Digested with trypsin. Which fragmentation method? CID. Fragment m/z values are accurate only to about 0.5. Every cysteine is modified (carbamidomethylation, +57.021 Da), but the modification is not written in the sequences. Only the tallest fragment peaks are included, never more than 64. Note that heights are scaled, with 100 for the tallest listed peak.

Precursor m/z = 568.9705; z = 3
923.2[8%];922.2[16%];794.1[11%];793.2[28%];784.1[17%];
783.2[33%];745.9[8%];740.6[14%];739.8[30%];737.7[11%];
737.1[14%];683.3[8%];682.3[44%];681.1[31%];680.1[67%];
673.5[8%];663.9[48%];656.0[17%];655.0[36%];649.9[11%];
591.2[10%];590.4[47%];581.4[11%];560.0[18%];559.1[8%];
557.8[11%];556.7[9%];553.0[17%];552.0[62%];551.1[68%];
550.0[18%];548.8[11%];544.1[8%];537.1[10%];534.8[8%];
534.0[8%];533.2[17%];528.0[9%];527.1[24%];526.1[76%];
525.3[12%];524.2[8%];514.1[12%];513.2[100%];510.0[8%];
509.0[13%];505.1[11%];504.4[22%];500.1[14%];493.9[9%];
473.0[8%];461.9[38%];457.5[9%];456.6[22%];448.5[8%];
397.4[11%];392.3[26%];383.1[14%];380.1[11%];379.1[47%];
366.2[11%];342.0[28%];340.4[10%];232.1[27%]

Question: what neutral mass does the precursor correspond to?
Using (m/z − 1.00728) × 3, the mass is 1703.890 Da.

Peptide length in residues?
Number of residues: 14.

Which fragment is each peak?
513.2 (y8++), 526.1 (y4), 680.1 (b6), 663.9 (b11++), 590.4 (b10++), 379.1 (y3), 682.3 (y11++), 461.9 (b8++), 655.0 (y5), 783.2 (y6), 681.1 (b6 isotope), 739.8 (y12++), 342.0 (b3), 793.2 (b7), 232.1 (y2), 527.1 (y4 isotope), 456.6 (y7++), 784.1 (y6 isotope), 656.0 (y5 isotope), 922.2 (b8), 737.1 (b12++), 794.1 (b7 isotope), 380.1 (y3 isotope), 397.4 (b7++), 923.2 (b8 isotope)

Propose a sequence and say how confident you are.
ILDPLQLEQEFFGR
Confidence: 99%
Other contenders: none

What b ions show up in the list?
b3, b6, b7, b8, b10, b11 and b12.

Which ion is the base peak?
Peak m/z 513.2 -> y8++: the last 8 residues (LEQEFFGR), charge 2+.

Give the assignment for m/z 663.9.
Peak at m/z 663.9, assigned b11++: the first 11 residues (ILDPLQLEQEF), charge 2+.

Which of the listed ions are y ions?
y2, y3, y4, y5, y6, y7, y8, y11 and y12.